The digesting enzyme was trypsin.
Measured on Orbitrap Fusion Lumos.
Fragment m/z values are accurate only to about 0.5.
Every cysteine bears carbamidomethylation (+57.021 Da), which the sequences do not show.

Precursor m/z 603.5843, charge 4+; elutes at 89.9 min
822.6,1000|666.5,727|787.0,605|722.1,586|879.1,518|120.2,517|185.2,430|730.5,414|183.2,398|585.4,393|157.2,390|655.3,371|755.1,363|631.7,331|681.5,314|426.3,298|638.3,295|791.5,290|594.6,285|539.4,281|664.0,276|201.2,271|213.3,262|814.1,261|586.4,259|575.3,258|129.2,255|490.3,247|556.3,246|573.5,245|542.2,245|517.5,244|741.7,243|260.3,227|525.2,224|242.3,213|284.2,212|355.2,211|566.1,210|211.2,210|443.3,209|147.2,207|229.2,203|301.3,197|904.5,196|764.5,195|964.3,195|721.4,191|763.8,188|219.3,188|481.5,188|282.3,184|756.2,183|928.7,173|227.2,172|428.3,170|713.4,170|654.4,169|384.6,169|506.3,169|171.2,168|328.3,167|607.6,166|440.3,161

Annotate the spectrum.
147.2 -> y1 | 201.2 -> a2 | 229.2 -> b2 | 260.3 -> y2 | 525.2 -> y12(3+) | 556.3 -> b6 | 573.5 -> y9(2+) | 638.3 -> b7-17 | 654.4 -> y5 | 655.3 -> b7 | 666.5 -> y10(2+) | 681.5 -> b13-18(2+) | 730.5 -> y11(2+) | 787.0 -> y12(2+) | 791.5 -> y6 | 822.6 -> y13(2+) | 879.1 -> y14(2+) | 904.5 -> y7 | 928.7 -> y15(2+) | 964.3 -> y16(2+)

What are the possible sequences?
IDNAAAVIALQWLQLHHQELK, probability 0.99

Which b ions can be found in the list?
b2, b6 and b7.

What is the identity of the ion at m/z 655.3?
m/z 655.3 represents b7, namely the first 7 residues (IDNAAAV), charge 1+.

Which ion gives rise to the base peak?
At m/z 822.6: y13(2+), corresponding to the last 13 residues (ALQWLQLHHQELK), charge 2+.

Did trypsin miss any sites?
It has none.